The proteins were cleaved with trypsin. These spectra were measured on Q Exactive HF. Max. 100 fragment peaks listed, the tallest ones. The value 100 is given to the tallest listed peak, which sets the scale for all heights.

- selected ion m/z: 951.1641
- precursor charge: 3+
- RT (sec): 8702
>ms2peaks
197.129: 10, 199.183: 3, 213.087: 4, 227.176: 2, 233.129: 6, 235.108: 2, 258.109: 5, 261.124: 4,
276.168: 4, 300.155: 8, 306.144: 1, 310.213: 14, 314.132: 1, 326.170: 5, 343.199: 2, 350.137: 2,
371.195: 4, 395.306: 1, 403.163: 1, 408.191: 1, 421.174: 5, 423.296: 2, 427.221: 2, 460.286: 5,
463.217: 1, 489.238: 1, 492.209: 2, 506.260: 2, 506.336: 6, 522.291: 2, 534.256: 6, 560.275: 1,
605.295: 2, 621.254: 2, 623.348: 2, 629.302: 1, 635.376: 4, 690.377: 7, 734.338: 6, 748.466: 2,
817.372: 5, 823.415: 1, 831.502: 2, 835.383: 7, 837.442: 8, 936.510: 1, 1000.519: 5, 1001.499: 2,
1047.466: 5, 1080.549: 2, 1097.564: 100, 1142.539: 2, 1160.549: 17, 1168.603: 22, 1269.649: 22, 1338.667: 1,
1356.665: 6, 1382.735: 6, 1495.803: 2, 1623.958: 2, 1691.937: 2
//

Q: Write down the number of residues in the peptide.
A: Residues: 26.

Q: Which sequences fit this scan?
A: {"IADAYAETPDLPVLLTAPYFTEAITR": "very high, 99%"}

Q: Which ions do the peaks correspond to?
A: 276.168 -> y_2 | 460.286 -> y_4 | 690.377 -> y_6 | 837.442 -> y_7 | 1000.519 -> y_8 | 1097.564 -> y_9 | 1168.603 -> y_10 | 1269.649 -> y_11 | 1382.735 -> y_12 | 1495.803 -> y_13 | 1691.937 -> y_15 | 300.155 -> b_3 | 371.195 -> b_4 | 534.256 -> b_5 | 605.295 -> b_6 | 734.338 -> b_7 | 835.383 -> b_8 | 1047.466 -> b_10 | 1160.549 -> b_11 | 1356.665 -> b_13 | 1080.549 -> y_9-NH3 | 817.372 -> b_8-H2O | 1142.539 -> b_11-H2O | 1338.667 -> b_13-H2O | 343.199 -> a_4 | 506.260 -> a_5 | 197.129 -> PV internal | 199.183 -> LL-CO internal | 213.087 -> PD internal | 227.176 -> LL internal | 233.129 -> PY-CO internal | 235.108 -> AY internal | 258.109 -> ADA internal | 261.124 -> PY internal | 306.144 -> AYA internal | 310.213 -> LPV internal | 314.132 -> TPD internal | 326.170 -> PDL internal | 350.137 -> DAY internal | 408.191 -> PYF internal | 421.174 -> ADAY internal | 423.296 -> LPVL internal | 427.221 -> TPDL internal | 522.291 -> PDLPV internal | 635.376 -> PDLPVL internal